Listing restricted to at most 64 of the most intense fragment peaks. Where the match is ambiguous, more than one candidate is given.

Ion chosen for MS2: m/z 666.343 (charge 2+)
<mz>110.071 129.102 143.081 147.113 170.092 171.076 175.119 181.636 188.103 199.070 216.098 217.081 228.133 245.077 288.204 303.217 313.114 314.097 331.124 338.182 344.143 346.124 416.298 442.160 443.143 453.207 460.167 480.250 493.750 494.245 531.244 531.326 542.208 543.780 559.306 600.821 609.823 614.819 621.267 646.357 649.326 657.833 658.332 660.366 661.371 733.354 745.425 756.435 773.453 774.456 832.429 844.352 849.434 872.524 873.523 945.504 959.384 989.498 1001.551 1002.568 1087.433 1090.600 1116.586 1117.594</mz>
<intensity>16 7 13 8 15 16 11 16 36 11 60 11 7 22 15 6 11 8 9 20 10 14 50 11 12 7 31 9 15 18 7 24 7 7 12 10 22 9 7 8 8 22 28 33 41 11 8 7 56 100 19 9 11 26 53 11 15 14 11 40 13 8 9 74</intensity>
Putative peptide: NTDEVLEDIRK
Probability correct: 0.99
Mods: none
Elemental formula: C55H94N16O22
Calculated mass: 1330.6729 Da
Share of listed intensity explained: 41%
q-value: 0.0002
Measured neutral mass: 1330.671 Da
Order not shown by the fragments: N1-T2
Marked peaks: 147.113 = y1, 303.217 = y2, 416.298 = y3, 531.326 = y4, 660.366 = y5, 773.453 = y6, 872.524 = y7, 1001.551 = y8, 1116.586 = y9, 216.098 = b2, 331.124 = b3, 460.167 = b4, 129.102 = y1-H2O, 756.435 = y6-NH3, 199.070 = b2-NH3, 313.114 = b3-H2O, 314.097 = b3-NH3, 442.160 = b4-H2O, 443.143 = b4-NH3, 542.208 = b5-NH3, 188.103 = a2, 657.833 = precursor-NH3++, 344.143 = int DEV, 346.124 = int TDE, 658.332 = precursor-NH3++ iso1

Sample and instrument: Species sampled: Arabidopsis thaliana. Sample details: genotype: DCS3 overexpression (HA tag); treatment: immunoprecipitation bait DCS3 (HA tag). Protein digestion was performed with trypsin. Precursors were fragmented using HCD; instrument: Orbitrap Fusion.